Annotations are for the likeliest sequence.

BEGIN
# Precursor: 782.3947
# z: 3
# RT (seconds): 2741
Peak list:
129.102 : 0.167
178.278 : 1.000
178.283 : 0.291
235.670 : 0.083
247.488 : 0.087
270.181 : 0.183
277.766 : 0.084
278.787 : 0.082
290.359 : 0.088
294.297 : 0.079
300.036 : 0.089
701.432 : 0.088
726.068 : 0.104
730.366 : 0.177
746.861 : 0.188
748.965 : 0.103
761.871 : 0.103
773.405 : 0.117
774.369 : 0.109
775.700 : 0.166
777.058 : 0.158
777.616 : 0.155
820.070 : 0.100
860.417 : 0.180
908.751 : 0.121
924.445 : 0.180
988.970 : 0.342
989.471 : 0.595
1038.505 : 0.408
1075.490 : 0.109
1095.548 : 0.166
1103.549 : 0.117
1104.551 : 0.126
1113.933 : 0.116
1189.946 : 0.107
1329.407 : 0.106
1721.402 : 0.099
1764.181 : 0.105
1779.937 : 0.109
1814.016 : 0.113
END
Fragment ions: a2 = 129.102, b3 = 270.181, y20+++ = 730.366, y16++ = 860.417, y17++ = 924.445, y18++ = 988.970, y18++ isotope = 989.471, y19++ = 1038.505
Leading candidate: GVIVEQESEAAAEKDELESLAK - 60%

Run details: The origin of the sample is Bacillus subtilis subsp. subtilis str. 168. Experimental condition: strain: 168; material: cells, soluble proteome; treatment: in-cell crosslinking with DSSO; extract: crosslinked peptides enriched by cation exchange and size exclusion chromatography. Cleavage enzyme: trypsin. These spectra were measured on Orbitrap Fusion Lumos.